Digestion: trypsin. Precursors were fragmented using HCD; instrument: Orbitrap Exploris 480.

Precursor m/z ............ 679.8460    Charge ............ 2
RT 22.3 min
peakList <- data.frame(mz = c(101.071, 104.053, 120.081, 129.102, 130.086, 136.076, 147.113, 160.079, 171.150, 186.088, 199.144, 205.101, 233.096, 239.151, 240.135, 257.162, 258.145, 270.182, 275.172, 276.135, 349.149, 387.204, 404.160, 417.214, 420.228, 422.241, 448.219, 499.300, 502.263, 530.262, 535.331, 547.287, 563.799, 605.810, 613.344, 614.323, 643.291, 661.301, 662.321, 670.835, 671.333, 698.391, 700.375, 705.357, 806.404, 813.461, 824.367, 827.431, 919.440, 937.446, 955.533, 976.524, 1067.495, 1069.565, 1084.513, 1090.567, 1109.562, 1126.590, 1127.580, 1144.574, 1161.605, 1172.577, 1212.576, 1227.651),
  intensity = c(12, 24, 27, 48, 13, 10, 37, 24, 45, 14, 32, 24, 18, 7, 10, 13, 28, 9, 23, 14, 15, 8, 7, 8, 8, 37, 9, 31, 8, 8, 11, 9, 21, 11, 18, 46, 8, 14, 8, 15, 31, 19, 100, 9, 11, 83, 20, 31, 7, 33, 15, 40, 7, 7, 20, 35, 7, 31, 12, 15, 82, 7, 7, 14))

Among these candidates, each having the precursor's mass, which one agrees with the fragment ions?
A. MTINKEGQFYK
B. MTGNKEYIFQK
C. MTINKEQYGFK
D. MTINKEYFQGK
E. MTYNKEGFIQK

Option B.

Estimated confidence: confident, 99%
Fragment assignments:
| m/z | ion |
|---|---|
| 147.113 | y1 |
| 275.172 | y2 |
| 422.241 | y3 |
| 535.331 | y4 |
| 698.391 | y5 |
| 827.431 | y6 |
| 955.533 | y7 |
| 1069.565 | y8 |
| 1126.590 | y9 |
| 563.799 | y9(2+) |
| 1227.651 | y10 |
| 614.323 | y10(2+) |
| 233.096 | b2 |
| 404.160 | b4 |
| 661.301 | b6 |
| 824.367 | b7 |
| 937.446 | b8 |
| 1084.513 | b9 |
| 1212.576 | b10 |
| 129.102 | y1-H2O |
| 130.086 | y1-NH3 |
| 257.162 | y2-H2O |
| 258.145 | y2-NH3 |
| 1109.562 | y9-NH3 |
| 605.810 | y10-NH3(2+) |
| 643.291 | b6-H2O |
| 919.440 | b8-H2O |
| 1067.495 | b9-NH3 |
| 205.101 | a2 |
| 670.835 | p-H2O(2+) |
| 671.333 | p-NH3(2+) |
| 276.135 | int. FQ |
| 101.071 | imm(Q) |
| 104.053 | imm(M) |
| 120.081 | imm(F) |
| 136.076 | imm(Y) |